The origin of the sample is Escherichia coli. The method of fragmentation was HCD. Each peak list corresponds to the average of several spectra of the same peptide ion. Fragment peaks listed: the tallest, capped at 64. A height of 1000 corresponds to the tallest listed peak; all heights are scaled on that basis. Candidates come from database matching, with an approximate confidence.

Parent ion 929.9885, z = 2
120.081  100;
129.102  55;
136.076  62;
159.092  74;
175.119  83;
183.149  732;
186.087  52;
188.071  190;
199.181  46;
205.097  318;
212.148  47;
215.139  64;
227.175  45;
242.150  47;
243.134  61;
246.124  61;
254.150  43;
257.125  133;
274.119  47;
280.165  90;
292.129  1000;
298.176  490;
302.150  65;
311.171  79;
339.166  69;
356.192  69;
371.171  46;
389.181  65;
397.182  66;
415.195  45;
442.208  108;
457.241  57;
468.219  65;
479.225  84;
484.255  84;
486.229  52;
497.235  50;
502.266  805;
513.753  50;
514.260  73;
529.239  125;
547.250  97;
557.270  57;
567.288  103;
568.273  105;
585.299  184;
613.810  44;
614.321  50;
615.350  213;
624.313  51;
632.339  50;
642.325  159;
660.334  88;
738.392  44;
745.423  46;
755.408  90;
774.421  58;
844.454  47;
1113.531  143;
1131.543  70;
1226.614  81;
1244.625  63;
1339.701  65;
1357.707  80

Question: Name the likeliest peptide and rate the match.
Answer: QGAVSAAPFGSASILPISW - very high, 99%

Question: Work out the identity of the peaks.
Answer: y1 205.097, y2 292.129, y4 502.266, y5 615.350, b2 186.087, b3 257.125, b4 356.192, b6 514.260, b7 585.299, b13 1131.543, b14 1244.625, b15 1357.707, y2-18 274.119, y4-18 484.255, b4-17 339.166, b6-17 497.235, b7-18 567.288, b7-17 568.273, b13-18 1113.531, b14-18 1226.614, b15-18 1339.701, internal IL-28 199.181, internal IL 227.175, internal PIS-18 280.165, internal PIS 298.176, internal PFG 302.150, internal PFGS 389.181, internal PFGSAS 547.250, Imm-F 120.081, Imm-W 159.092

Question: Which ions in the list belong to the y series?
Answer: y1, y2, y4 and y5.